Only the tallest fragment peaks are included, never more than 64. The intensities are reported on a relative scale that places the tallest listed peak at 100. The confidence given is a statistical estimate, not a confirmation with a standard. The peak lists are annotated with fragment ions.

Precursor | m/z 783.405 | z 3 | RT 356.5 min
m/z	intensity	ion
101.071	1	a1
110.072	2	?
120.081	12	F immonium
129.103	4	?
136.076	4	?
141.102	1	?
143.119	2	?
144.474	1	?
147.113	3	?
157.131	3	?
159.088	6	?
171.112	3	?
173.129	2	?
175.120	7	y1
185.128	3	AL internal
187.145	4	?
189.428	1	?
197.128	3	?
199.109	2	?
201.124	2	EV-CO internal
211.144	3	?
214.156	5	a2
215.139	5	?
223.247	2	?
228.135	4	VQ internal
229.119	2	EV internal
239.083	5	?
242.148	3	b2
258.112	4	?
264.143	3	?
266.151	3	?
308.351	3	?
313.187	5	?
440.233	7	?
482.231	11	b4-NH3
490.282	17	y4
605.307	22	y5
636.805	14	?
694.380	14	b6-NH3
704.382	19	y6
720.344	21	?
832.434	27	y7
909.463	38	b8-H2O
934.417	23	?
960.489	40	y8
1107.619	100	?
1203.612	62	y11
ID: QIQEVIESFASGVQQVDALMR
Confidence in the match: 90%
Not ruled out: -
Explained intensity: 55%; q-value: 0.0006; Source protein: LETM1 domain-containing protein LETM2,mitochondrial (BN1205_082170, V4Z0I9); Position in protein: 997-1017; Measured neutral mass: 2347.193 Da; Residues whose order the peaks leave open: Q1-I2, Q3-A10, S11-V13, A18-M20

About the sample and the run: Species listed for the study: Homo sapiens and Toxoplasma gondii RH. Recorded for this sample: strain: RH AP2XII-1 mAID / AP2XI-2 mAID; material: infected human foreskin fibroblast cells; genotype: AP2XII-1 and AP2XI-2 conditional double knockdown (auxin-inducible degron); treatment: indole-3-acetic acid (AP2 depletion); time: 48 h; medium: DMEM with 10% fetal bovine serum. Proteins were cut into peptides with trypsin. MS used: Q Exactive HF.